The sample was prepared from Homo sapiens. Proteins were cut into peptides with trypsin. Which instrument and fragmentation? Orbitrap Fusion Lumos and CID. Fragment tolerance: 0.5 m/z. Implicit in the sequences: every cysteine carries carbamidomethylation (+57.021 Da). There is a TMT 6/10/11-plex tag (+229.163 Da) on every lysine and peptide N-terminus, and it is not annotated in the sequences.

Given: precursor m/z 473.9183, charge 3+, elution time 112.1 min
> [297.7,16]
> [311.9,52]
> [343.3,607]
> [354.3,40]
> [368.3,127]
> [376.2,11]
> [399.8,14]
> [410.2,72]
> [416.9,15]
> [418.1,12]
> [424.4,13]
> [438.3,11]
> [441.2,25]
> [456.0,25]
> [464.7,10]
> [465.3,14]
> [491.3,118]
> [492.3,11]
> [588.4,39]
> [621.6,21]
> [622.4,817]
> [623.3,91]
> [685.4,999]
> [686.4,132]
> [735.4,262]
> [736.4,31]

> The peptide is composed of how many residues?
9 amino acid residues.

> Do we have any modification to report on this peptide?
No, none to report.

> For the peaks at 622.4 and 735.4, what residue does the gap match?
The gap comes to 113.0. The residue that fits is leucine or isoleucine (L/I), residue mass 113.1.

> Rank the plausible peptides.
FNMIPFEHR
P(correct): 0.99

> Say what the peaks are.
y3 = 441.2, y4 = 588.4, y5 = 685.4, y5^2 = 343.3, b2 = 491.3, b3 = 622.4, b4 = 735.4, b4^2 = 368.3, b2 iso1 = 492.3, y5 iso1 = 686.4, b4 iso1 = 736.4

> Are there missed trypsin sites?
No, none.

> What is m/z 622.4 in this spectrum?
m/z 622.4 corresponds to b3, i.e. the first 3 residues (FNM), charge 1+.

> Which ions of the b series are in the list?
b2, b3 and b4.